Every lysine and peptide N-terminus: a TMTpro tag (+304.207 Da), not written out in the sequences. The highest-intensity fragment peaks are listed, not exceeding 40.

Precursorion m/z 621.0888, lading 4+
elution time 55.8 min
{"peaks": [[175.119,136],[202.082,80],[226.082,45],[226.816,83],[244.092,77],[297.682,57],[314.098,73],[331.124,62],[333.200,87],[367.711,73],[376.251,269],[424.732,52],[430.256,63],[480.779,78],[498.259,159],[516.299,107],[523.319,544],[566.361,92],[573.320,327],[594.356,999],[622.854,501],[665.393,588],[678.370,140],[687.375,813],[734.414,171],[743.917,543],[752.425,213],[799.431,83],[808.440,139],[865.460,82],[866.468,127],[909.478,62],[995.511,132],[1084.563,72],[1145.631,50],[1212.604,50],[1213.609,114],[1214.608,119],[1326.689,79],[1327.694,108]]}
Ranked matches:
1) AFAASNELEVNATHKDR (confidence 99%)
Bond coverage: 14 of 16
Observed mass: 2480.326 Da
Order not fixed by the main ion series: H14-D16
Assigned peaks: 175.119 (y1) | 202.082 (internal SN) | 226.082 (internal NE-H2O) | 244.092 (internal NE) | 331.124 (internal SNE) | 376.251 (b1) | 430.256 (y4^2) | 480.779 (y5^2) | 516.299 (y6^2) | 523.319 (b2) | 566.361 (a3) | 573.320 (y7^2) | 594.356 (b3) | 622.854 (y8^2) | 665.393 (b4) | 678.370 (y9-H2O^2) | 687.375 (y9^2) | 734.414 (b5-H2O) | 743.917 (y10^2) | 752.425 (b5) | 799.431 (y11-H2O^2) | 808.440 (y11^2) | 865.460 (y12^2) | 866.468 (b6) | 995.511 (b7) | 1145.631 (y7)

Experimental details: The sample was digested using trypsin. Acquisition instrument: Orbitrap Fusion Lumos.